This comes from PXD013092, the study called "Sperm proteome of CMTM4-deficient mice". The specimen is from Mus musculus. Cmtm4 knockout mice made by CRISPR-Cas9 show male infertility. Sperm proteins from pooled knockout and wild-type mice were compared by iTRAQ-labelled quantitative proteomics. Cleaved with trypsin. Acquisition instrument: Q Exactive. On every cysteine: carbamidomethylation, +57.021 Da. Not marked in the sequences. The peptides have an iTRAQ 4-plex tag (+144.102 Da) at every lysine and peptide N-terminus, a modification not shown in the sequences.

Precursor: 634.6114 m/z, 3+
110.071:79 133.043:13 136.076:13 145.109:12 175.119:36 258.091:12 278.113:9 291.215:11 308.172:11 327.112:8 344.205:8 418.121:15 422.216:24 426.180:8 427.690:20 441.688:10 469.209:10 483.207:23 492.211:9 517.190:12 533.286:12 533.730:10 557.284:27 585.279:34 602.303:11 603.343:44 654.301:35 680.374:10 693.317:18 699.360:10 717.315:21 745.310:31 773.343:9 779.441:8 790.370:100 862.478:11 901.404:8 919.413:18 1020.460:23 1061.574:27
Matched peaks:
y1 175.119
y4 533.286
y5 693.317
y6 790.370
y7 919.413
y8 1020.460
b1 308.172
b2 422.216
b3 585.279
b4 745.310
b5^2 441.688
b6^2 492.211
y6-NH3 773.343
y7-H2O 901.404
b6-H2O^2 483.207
a3 557.284
a4 717.315
PC internal 258.091
NY internal 278.113
PCC internal 418.121
PCCV internal 517.190
imm. H 110.071
imm. C(cam) 133.043
imm. Y 136.076
tag ion 145.109
Putative IDs:
#1 YNYCHTEPCCVVR | confident
Modified residues: only the fixed ones
Elemental formula: C77[13C]3H120N23[15N]O24S3
Calculated monoisotopic mass: 1900.8140 Da
Precursor mass error: -0.9 ppm
Explained intensity: 72%
Cleavages seen: 10 of 12
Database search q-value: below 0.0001
Protein match: Beta-defensin 18 (Defb18, Q30KP5)
Location: 57-69
Organism: Mus musculus
Residues whose order the peaks leave open: C10-V12